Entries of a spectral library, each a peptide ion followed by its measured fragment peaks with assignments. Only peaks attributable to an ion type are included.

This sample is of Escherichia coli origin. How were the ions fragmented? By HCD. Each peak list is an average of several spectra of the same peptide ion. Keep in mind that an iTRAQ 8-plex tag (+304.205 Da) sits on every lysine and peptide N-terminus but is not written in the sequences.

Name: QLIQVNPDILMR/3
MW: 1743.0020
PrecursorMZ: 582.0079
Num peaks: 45
101.072 28 immonium Q
104.054 5 immonium M
158.094 6 y(1)-17
175.120 29 y(1)
185.094 4 int PD-28
199.182 6 int LI-28
200.141 5 int QV-28
201.126 3 int DI-28
212.105 6 int NP
213.089 19 int PD
214.120 4 int VN
227.177 4 int LI
228.137 3 int QV
229.120 4 int DI
242.152 7 int IQ
289.135 7 y(2)-17
305.212 12 whole tag
306.162 7 y(2)
326.174 12 int PDI
327.133 3 int NPD
372.710 6 y(6)(2+)
402.221 4 y(3)-17
405.277 7 a(1)
419.248 9 y(3)
433.272 100 b(1)
439.259 4 int PDIL
440.219 2 int NPDI
518.362 13 a(2)
529.331 2 b(2)-17
532.333 34 y(4)
546.358 76 b(2)
630.336 3 y(5)-17
631.446 4 a(3)
647.360 9 y(5)
659.443 27 b(3)
727.389 3 y(6)-17
744.414 38 y(6)
759.507 2 a(4)
787.503 20 b(4)
841.429 4 y(7)-17
858.458 17 y(7)
886.573 2 b(5)
957.527 13 y(8)
1068.562 4 y(9)-17
1085.585 7 y(9)
Probability: 99%

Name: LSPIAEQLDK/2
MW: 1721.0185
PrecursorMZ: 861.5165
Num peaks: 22
101.072 6 immonium Q
102.055 5 immonium E
305.210 51 whole tag
390.299 19 a(1)
418.295 87 b(1)
451.317 100 y(1)
477.331 8 a(2)
487.318 25 b(2)-18
505.327 51 b(2)
566.344 20 y(2)
679.432 13 y(3)
715.464 16 b(4)
786.502 7 b(5)
807.490 7 y(4)
915.542 9 b(6)
918.532 4 y(5)-18
1007.569 15 y(6)
1043.608 7 b(7)
1156.682 6 b(8)
1217.705 27 y(8)
1271.713 15 b(9)
1304.737 24 y(9)
Probability: 99%